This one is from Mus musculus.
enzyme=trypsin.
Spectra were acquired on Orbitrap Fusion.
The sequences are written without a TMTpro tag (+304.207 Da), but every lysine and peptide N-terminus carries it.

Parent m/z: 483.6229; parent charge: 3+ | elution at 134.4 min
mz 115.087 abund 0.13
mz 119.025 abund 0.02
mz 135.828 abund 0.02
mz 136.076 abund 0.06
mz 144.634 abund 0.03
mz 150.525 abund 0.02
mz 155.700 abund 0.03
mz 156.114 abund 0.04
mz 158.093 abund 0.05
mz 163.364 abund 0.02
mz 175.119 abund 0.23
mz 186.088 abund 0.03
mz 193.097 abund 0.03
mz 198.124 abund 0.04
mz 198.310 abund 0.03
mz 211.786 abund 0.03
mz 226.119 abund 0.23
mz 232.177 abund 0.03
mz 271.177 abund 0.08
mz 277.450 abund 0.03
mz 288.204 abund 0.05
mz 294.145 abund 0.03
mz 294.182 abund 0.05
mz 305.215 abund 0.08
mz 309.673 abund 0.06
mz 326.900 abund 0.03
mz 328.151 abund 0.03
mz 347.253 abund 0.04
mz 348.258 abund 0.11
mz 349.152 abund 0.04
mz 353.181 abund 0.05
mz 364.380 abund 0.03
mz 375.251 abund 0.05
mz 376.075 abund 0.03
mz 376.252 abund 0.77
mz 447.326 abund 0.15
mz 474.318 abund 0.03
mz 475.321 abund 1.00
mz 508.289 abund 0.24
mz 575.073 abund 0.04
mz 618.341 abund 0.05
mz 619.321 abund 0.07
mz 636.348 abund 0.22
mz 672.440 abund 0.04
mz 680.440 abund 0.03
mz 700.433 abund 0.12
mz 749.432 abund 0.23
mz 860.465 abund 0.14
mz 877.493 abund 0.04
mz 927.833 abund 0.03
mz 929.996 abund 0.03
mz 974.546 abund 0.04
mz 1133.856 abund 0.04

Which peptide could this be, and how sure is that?
AVPQLQGYLR
Estimated confidence: very strong
Close rivals: -

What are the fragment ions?
136.076 is imm(Y), 158.093 is y1-NH3, 175.119 is y1, 186.088 is int. QG, 198.124 is int. PQ-CO, 226.119 is int. PQ, 271.177 is y2-NH3, 288.204 is y2, 305.215 is intact tag, 348.258 is a1, 349.152 is int. QGY, 376.252 is b1, 447.326 is a2, 475.321 is b2, 508.289 is y4, 619.321 is y5-NH3, 636.348 is y5, 672.440 is a4, 700.433 is b4, 749.432 is y6, 860.465 is y7-NH3, 877.493 is y7, 974.546 is y8

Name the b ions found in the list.
b1, b2 and b4.

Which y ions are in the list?
y1, y2, y4, y5, y6, y7 and y8.

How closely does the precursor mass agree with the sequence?
Against the calculated m/z of 483.6230, the error is -0.2 ppm.